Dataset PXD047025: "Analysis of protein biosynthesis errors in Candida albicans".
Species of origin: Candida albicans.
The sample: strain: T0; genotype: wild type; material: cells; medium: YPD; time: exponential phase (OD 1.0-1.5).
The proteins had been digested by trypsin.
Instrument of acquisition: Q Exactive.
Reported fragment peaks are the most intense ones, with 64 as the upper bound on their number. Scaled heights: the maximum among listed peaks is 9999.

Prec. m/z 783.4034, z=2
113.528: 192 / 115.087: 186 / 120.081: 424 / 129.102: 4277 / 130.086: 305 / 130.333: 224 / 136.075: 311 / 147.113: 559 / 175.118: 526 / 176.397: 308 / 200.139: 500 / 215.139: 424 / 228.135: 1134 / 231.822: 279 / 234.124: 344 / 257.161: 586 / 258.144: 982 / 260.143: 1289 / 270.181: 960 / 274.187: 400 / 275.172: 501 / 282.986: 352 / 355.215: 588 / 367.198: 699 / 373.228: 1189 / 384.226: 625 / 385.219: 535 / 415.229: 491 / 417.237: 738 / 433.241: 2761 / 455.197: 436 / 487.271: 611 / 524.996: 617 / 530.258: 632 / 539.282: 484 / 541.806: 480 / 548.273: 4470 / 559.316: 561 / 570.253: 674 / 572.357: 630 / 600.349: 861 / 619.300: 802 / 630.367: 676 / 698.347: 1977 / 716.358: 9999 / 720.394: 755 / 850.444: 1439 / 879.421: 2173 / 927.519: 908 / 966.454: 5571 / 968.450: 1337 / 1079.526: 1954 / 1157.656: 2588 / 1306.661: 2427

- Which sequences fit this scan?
  MKLNISYPAN[Deamidated]GTQK
Confidence in the match: secure, 98%
Competing matches: nothing close

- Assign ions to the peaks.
  129.102: y1-H2O+
130.086: y1-NH3+
136.075: immonium Y
147.113: y1+
200.139: internal LN-CO
228.135: internal LN
257.161: y2-H2O+
258.144: y2-NH3+
260.143: b2+
275.172: y2+
355.215: b3-H2O+
373.228: b3+
415.229: y4-H2O+
433.241: y4+
487.271: b4+
530.258: y5-H2O+
548.273: y5+
570.253: internal PAN[Deamidated]GTQ
572.357: a5+
600.349: b5+
619.300: y6+
698.347: y7-H2O+
716.358: y7+
850.444: b7+
879.421: y8+
966.454: y9+
1079.526: y10+
1306.661: y12+

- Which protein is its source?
  Small ribosomal subunit protein eS6 (RPS6A, A0A1D8PL99), residues 1 to 14.